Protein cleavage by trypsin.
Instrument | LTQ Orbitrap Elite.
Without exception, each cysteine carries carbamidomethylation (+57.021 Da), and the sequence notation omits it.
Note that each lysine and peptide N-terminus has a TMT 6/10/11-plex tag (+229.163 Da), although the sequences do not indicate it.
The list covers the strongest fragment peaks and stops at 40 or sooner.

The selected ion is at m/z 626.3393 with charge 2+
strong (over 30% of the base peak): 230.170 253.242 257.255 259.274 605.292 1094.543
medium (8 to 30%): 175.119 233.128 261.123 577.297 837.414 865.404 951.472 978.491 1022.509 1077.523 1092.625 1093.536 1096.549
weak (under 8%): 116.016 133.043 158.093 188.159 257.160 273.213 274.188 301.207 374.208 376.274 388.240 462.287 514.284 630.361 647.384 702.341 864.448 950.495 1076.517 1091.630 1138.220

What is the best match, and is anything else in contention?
{"ASGCPYIVR": "confident, 99%"}

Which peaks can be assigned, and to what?
imm C(cam)	133.043
y_1-NH3	158.093
y_1	175.119
cleaved tag	230.170
y_2-NH3	257.160
a_1	273.213
y_2	274.188
b_1	301.207
int. PYI	374.208
b_2	388.240
a_4	577.297
b_4	605.292
y_5-NH3	630.361
y_5	647.384
b_5	702.341
a_6	837.414
b_6	865.404
a_7	950.495
y_8	951.472
b_7	978.491

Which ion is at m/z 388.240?
Ion: b_2. m/z: 388.240. Corresponds to the first 2 residues (AS), charge 1+.